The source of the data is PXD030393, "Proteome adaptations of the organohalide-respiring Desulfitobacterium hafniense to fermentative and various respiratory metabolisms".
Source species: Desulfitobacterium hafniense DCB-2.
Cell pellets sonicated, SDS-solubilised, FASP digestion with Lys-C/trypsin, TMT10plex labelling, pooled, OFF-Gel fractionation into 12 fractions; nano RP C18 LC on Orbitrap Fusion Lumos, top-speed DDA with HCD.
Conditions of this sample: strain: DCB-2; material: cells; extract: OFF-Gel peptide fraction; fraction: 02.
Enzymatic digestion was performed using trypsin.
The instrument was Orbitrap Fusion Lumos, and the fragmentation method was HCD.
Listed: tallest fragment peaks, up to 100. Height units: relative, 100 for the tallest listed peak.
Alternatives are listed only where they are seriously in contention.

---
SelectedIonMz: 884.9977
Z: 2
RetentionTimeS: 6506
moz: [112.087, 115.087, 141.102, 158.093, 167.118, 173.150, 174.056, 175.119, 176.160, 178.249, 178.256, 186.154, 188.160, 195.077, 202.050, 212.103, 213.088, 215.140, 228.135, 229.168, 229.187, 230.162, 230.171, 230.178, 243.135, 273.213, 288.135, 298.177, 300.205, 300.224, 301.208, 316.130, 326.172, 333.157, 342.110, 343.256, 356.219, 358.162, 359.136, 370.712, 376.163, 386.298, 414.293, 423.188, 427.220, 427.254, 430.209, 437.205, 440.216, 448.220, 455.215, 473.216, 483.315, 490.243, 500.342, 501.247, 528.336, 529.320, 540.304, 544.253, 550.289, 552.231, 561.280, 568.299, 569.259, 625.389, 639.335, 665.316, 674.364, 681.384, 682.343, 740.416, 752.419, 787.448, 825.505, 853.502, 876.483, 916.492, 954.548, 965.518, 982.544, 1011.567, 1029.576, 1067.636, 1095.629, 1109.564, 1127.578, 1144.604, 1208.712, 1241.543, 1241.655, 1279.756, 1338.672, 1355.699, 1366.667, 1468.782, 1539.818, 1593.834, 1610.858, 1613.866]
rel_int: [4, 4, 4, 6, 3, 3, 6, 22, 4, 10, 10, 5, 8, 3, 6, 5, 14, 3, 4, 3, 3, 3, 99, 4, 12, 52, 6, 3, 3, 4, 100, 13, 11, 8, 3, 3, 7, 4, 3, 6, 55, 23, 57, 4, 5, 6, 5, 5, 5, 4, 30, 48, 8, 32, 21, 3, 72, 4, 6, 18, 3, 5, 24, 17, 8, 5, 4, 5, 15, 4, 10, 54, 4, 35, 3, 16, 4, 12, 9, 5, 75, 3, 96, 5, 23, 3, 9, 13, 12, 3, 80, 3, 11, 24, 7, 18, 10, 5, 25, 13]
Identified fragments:
175.119: y(1)
490.243: y(3)
561.280: y(4)
674.364: y(5)
787.448: y(6)
916.492: y(7)
1029.576: y(8)
1144.604: y(9)
1241.655: y(10)
1355.699: y(11)
1468.782: y(12)
301.208: b(1)
414.293: b(2)
528.336: b(3)
625.389: b(4)
740.416: b(5)
853.502: b(6)
982.544: b(7)
1095.629: b(8)
1208.712: b(9)
1279.756: b(10)
158.093: y(1)-NH3
376.163: y(2)-NH3
473.216: y(3)-NH3
544.253: y(4)-NH3
1011.567: y(8)-H2O
1127.578: y(9)-NH3
1338.672: y(11)-NH3
965.518: b(7)-NH3
273.213: a(1)
386.298: a(2)
500.342: a(3)
825.505: a(6)
954.548: a(7)
1067.636: a(8)
876.483: p-NH3²⁺
212.103: int. NP
213.088: int. PD
215.140: int. LE-CO
228.135: int. LN
243.135: int. LE
288.135: int. PW[Dioxidation]-CO
316.130: int. PW[Dioxidation]
326.172: int. PDL
356.219: int. LEI
358.162: int. DLE
427.254: int. EIIA
440.216: int. LNPD
455.215: int. PDLE
568.299: int. PDLEI
681.384: int. PDLEII
112.087: immonium R-NH3
230.171: intact tag
Match: [TMT6plex]-ALNPDLEIIAPW[Dioxidation]R
Match probability: 90%
Explained intensity: 83%
Bonds covered: 11 of 12
Source protein: Argininosuccinate synthase (argG, B8FWX2)
Organism: Desulfitobacterium hafniense
Precursor neutral mass: 1767.981 Da
Order taken from the database: P11-W12